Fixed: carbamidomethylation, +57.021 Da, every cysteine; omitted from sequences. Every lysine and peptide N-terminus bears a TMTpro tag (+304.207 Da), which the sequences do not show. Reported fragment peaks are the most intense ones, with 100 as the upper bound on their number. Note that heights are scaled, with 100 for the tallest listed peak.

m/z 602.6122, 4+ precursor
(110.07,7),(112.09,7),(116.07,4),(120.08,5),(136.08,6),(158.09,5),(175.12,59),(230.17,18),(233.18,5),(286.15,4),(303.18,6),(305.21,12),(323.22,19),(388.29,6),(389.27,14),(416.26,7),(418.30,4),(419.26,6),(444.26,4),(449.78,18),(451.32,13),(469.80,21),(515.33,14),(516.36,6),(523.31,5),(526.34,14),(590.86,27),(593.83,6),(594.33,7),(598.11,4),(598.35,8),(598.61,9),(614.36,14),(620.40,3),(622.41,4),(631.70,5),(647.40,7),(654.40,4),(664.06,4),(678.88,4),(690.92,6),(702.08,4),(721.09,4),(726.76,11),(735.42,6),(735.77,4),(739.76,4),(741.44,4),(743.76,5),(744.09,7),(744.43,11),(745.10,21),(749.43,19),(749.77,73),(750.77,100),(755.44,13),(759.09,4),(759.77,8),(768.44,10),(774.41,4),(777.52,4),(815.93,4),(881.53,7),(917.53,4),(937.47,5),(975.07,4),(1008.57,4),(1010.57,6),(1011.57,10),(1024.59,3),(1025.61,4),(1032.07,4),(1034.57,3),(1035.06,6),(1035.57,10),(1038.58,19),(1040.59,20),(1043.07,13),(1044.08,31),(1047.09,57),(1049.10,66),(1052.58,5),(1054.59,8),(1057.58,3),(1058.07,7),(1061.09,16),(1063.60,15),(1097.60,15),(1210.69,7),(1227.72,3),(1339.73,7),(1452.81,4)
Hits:
#1 NSKIEISELNRVIQR - almost certain
PTMs: only the fixed ones; Formula: C92[13C]14H185N27[15N]4O31; Error: -0.3 ppm; Intensity explained: 31%; Bonds covered: 11 of 14; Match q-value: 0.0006; From protein: Keratin, type II cytoskeletal 1 (KRT1, P04264); Position in protein: 393-407; Measured neutral mass: 2406.420 Da
Annotation: 112.09 is immonium R-NH3; 158.09 is y1-NH3; 175.12 is y1; 286.15 is y2-NH3; 303.18 is y2; 305.21 is cleaved tag; 416.26 is y3; 419.26 is b1; 449.78 is y7++; 469.80 is b3++; 515.33 is y4; 526.34 is b4++; 590.86 is b5++; 598.11 is precursor-H2O++++; 598.35 is precursor-NH3++++; 598.61 is precursor-NH3++++ iso1; 614.36 is y10++; 631.70 is b11+++; 647.40 is b6++; 654.40 is y5-NH3; 678.88 is y11++; 690.92 is b7++; 735.42 is y12++; 755.44 is b8++; 768.44 is y6-NH3; 881.53 is y7-NH3; 1010.57 is y8-NH3; 1097.60 is y9-NH3; 1210.69 is y10-NH3; 1227.72 is y10; 1339.73 is y11-NH3; 1452.81 is y12-NH3

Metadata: The sample comes from Homo sapiens. The protein sample was treated with trypsin for digestion. MS instrument: Orbitrap Exploris 480 | fragmentation: HCD.